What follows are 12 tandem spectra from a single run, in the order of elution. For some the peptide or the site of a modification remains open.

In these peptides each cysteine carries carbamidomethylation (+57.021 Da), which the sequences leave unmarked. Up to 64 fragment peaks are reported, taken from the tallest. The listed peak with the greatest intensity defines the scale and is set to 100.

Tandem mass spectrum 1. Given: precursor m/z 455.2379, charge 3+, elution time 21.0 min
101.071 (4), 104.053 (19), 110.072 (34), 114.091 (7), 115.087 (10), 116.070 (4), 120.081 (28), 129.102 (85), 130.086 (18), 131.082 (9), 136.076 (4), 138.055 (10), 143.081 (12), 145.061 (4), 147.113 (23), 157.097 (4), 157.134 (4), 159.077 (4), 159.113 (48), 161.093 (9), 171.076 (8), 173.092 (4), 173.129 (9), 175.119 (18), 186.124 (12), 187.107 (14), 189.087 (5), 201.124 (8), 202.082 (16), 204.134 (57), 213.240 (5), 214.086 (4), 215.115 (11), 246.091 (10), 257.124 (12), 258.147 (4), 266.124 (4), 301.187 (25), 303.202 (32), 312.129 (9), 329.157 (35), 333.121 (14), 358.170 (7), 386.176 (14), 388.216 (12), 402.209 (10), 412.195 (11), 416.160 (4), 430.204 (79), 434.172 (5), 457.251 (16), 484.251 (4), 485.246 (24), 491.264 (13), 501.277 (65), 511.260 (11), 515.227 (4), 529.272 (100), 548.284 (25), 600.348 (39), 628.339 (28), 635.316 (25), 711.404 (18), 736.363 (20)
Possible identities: unknown

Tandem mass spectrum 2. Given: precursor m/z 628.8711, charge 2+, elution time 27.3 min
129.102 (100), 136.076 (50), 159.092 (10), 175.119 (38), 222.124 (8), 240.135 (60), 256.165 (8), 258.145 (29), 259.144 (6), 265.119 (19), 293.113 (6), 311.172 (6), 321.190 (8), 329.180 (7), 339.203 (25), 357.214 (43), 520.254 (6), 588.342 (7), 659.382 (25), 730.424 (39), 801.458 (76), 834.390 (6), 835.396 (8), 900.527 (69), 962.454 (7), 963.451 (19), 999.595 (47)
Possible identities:
- EKVVAAAAAGITR [99%]
Modifications: none; Formula: C54H97N17O17; Error: +2.2 ppm
Annotation: 801.458 is y9 | 900.527 is y10 | 240.135 is b2-18 | 999.595 is y11 | 357.214 is b3 | 730.424 is y8 | 175.119 is y1 | 258.145 is b2 | 339.203 is b3-18 | 659.382 is y7 | 321.190 is y7-18^2 | 588.342 is y6

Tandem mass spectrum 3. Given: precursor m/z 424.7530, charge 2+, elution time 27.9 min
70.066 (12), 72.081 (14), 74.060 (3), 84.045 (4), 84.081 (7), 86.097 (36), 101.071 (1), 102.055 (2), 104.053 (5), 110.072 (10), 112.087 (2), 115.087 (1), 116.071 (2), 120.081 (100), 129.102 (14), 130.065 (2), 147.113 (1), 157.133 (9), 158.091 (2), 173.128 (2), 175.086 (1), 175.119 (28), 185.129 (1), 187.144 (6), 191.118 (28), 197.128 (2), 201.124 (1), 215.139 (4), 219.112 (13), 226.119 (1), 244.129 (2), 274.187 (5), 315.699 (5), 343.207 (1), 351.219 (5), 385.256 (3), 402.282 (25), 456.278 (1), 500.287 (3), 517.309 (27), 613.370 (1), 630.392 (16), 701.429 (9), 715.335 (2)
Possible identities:
- FAIKVDR [60%]
- other [40%]
Annotation: 120.081 is immonium F | 86.097 is immonium L/I | 175.119 is y1 | 191.118 is a2 | 517.309 is y4 | 630.392 is y5 | 72.081 is immonium V | 219.112 is b2 | 701.429 is y6 | 157.133 is internal AI-28 | 84.081 is immonium K-17 | 351.219 is y6^2 | 315.699 is y5^2 | 500.287 is y4-17 | 158.091 is y1-17 | 112.087 is immonium R-17 | 185.129 is internal AI | 613.370 is y5-17 | 456.278 is internal IKVD

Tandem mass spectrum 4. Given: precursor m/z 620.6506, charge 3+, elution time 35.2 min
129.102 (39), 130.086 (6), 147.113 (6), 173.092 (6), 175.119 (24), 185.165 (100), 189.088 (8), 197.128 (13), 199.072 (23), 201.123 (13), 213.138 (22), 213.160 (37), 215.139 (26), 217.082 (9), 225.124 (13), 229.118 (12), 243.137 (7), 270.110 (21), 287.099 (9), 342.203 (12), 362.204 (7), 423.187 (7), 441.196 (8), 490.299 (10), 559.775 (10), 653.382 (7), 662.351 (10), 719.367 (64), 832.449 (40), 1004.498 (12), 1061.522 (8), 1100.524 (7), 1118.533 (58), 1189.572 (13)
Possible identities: unidentified

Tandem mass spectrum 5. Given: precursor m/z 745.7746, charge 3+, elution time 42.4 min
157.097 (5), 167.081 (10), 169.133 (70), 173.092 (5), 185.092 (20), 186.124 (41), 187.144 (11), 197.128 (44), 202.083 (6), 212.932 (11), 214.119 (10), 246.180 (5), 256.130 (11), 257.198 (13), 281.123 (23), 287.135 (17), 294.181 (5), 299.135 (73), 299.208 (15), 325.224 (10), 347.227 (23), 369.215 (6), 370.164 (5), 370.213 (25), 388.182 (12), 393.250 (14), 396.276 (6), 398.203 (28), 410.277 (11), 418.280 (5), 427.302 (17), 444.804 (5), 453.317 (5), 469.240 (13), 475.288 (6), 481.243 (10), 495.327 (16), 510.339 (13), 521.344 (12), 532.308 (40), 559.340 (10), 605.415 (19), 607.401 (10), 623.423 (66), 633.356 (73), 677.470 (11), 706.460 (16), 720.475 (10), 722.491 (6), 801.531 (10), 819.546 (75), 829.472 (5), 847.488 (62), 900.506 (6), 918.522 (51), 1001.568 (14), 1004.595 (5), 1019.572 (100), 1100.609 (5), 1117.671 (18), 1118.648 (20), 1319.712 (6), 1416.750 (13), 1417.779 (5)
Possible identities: unknown

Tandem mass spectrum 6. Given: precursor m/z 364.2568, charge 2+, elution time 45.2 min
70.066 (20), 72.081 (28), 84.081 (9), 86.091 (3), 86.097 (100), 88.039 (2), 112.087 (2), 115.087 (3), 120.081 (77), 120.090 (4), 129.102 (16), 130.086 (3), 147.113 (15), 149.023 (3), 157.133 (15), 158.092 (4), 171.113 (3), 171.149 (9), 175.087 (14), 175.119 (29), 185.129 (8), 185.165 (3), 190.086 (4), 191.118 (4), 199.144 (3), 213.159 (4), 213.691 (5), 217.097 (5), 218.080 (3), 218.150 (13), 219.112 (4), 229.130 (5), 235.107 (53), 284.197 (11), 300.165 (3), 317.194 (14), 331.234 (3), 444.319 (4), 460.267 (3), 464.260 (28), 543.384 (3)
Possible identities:
- VIALLAK [80%]
- other [20%]
Annotation: 86.097 is immonium L/I | 72.081 is immonium V | 129.102 is y1-18 | 147.113 is y1 | 218.150 is y2 | 284.197 is b3 | 84.081 is immonium K-17 | 444.319 is y4 | 213.159 is b2 | 185.165 is a2 | 331.234 is y3 | 130.086 is y1-17

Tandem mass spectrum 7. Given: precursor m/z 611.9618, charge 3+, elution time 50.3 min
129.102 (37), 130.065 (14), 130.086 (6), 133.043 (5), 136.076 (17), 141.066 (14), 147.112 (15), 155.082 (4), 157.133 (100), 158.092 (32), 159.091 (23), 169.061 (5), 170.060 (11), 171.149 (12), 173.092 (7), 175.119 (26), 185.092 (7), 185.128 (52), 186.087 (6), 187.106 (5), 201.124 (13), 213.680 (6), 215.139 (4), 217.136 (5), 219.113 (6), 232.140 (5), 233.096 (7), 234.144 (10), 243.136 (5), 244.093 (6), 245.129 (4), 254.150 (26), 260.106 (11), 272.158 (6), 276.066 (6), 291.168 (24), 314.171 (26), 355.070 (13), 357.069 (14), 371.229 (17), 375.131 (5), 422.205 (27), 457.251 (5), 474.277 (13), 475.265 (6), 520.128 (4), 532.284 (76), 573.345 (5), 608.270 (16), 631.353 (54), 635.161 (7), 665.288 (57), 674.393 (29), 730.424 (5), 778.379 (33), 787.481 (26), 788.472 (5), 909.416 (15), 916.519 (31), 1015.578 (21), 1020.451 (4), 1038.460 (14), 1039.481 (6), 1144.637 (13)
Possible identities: unknown
A peptide near this m/z would explain some peaks: AIEMLGGEMGSK/2 at m/z 611.79, with 147.112 is y1 | 185.128 is b2 | 234.144 is y2 | 291.168 is y3 | 314.171 is b3 | 422.205 is y4 | 608.270 is y6 | 665.288 is y7 | 778.379 is y8 | 909.416 is y9 | 1038.460 is y10

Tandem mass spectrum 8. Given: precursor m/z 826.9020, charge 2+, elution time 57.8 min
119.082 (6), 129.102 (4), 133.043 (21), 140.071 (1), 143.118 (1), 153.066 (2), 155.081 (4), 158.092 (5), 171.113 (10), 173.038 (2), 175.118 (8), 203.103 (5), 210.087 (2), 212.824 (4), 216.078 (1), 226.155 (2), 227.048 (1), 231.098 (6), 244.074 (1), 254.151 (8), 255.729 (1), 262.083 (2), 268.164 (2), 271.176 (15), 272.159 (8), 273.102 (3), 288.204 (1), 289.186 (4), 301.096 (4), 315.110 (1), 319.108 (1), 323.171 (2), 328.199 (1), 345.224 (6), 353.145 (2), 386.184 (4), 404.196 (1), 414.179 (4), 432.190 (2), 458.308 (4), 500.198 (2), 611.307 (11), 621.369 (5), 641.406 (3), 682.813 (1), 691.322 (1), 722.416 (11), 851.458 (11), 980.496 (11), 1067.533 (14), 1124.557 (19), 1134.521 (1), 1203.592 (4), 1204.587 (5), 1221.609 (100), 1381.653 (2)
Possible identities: not identified

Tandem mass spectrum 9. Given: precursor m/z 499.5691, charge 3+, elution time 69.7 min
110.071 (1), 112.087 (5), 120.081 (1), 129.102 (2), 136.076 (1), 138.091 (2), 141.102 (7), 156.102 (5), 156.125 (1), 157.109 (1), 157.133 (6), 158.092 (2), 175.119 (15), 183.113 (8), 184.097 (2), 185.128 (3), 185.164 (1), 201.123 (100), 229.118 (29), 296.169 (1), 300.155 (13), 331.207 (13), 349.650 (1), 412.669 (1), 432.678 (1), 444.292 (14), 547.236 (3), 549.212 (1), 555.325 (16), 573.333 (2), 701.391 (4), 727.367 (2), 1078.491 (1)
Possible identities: unassigned

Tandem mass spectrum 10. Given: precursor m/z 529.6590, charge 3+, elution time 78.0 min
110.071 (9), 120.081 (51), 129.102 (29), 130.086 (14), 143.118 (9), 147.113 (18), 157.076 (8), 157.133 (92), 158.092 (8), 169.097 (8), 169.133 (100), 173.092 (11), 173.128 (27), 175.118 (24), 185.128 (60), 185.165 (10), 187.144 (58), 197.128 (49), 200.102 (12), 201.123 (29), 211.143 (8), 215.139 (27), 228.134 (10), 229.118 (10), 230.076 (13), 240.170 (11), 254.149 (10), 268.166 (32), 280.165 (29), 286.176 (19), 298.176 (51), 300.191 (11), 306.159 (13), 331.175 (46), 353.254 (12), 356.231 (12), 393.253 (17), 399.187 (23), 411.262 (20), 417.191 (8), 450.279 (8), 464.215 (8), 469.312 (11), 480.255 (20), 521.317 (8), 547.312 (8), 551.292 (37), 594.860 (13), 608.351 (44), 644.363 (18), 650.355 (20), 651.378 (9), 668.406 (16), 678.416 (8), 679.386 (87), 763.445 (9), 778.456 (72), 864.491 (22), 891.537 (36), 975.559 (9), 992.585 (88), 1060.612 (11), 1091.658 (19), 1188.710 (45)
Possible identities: not identified

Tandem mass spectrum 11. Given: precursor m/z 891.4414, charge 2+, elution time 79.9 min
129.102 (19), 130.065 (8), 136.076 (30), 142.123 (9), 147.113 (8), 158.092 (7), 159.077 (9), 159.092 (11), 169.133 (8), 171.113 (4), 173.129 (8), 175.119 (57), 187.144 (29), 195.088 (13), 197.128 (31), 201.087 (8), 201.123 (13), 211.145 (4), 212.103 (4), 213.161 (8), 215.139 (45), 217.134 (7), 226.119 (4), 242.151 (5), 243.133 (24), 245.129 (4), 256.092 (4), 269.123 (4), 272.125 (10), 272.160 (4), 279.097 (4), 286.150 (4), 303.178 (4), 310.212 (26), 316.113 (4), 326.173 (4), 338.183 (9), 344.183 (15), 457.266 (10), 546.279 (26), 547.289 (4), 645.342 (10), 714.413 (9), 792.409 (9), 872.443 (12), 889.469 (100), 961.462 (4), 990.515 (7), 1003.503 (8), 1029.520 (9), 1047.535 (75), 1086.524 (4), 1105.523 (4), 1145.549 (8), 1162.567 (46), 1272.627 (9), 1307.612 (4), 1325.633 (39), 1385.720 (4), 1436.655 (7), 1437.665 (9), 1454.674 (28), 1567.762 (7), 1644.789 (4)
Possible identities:
- ITIEYDGTPFVGWQR [90%]
Modifications: none; Formula: C83H120N20O24; Error: -5.7 ppm
Annotation: 889.469 is y7 | 1047.535 is y9 | 175.119 is y1 | 1162.567 is y10 | 215.139 is b2 | 1325.633 is y11 | 197.128 is b2-18 | 136.076 is immonium Y | 187.144 is a2 | 1454.674 is y12 | 310.212 is b3-18 | 546.279 is y4 | 243.133 is internal IE | 344.183 is internal TIE | 872.443 is y7-17 | 159.092 is immonium W | 457.266 is b4 | 645.342 is y5 | 1437.665 is y12-18 13C | 792.409 is y6 | 159.077 is internal GT | 1029.520 is y9-18 | 1145.549 is y10-17 | 990.515 is y8 | 1567.762 is y13 | 1436.655 is y12-18 | 217.134 is internal PF-28 | 158.092 is y1-17 | 303.178 is y2 | 279.097 is internal YD | 245.129 is internal PF | 286.150 is y2-17 | 1307.612 is y11-18 | 326.173 is internal TIE-18

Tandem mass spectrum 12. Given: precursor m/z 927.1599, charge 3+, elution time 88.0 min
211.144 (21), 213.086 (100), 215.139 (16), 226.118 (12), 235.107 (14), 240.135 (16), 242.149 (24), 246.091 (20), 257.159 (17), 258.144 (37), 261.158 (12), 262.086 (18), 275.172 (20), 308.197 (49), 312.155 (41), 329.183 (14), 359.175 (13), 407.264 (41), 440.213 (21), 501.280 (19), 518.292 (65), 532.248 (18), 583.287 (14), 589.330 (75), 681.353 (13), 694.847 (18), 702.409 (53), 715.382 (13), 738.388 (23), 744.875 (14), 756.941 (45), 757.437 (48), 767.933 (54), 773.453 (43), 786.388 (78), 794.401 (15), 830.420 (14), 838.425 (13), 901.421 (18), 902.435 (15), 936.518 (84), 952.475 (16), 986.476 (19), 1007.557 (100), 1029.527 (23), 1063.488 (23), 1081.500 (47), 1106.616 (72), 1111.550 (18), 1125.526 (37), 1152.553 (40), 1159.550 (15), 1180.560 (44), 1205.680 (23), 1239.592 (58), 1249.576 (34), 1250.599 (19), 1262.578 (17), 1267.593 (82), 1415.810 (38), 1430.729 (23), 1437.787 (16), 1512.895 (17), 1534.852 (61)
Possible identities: unknown

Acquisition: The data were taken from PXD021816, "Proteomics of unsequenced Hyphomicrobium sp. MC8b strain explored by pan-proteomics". The sample derives from Hyphomicrobium sp. MC8b. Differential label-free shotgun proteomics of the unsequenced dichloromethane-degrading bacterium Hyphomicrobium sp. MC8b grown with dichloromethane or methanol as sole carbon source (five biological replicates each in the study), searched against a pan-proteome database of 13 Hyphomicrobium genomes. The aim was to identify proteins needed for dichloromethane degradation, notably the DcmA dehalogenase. Sample details: strain: MC8b; material: cells; medium: mineral minimal medium; time: exponential phase; genome: PRJEB40967. For digestion, trypsin was used. Instrument used: Q Exactive HF.